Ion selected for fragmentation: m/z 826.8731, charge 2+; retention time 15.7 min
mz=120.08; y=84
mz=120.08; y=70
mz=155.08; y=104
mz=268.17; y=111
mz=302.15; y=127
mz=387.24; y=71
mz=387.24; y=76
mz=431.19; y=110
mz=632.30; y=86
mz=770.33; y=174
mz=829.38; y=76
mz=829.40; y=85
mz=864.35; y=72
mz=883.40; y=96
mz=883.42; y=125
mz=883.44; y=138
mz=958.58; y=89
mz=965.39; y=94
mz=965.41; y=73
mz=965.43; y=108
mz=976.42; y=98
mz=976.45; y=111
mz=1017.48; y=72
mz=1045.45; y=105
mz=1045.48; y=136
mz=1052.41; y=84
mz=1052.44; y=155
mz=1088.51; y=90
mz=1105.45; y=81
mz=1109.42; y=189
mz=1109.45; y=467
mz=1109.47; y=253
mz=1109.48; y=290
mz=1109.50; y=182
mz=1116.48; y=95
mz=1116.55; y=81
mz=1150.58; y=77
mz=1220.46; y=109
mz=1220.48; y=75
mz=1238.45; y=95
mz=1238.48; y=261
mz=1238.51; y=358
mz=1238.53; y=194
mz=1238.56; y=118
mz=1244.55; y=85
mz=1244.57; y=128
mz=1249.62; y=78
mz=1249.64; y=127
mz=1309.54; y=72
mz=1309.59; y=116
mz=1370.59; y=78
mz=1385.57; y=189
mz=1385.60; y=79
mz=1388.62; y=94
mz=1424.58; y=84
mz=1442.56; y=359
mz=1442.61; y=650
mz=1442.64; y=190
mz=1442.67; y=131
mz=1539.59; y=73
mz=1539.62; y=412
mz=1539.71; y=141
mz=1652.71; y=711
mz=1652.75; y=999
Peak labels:
y10+: 1109.45
y14+: 1539.62
y13+: 1442.56
y11+: 1238.51
y12+: 1385.57
y14++: 770.33
y9+: 1052.44
b3+: 268.17
y5+: 632.30
y13-H2O+: 1424.58
imm F: 120.08
y11-H2O+: 1220.48
y8+: 965.41
y7+: 864.35
Sequences that fit: {"LPGFEGSTCERNIDD": 0.90}
Mods: none
Backbone bonds with an ion: 9 of 14
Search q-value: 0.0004
Taxon: Homo sapiens
Observed mass: 1651.732 Da
Order not shown by the fragments: C9-E10, R11-D15

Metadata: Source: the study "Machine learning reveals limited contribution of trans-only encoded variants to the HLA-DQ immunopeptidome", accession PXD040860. Biological source: Homo sapiens. Recorded for this sample: run type: fraction series; strain: IHW09090; material: HLA-homozygous B lymphoblastoid cells; medium: RPMI with 15% fetal bovine serum and sodium pyruvate; extract: HLA-DQ-bound peptides (SPVL3 antibody affinity eluate); fraction: RP-HPLC fraction 20. The experiment did not involve protease digestion of the sample. Source instrument: TripleTOF 5600.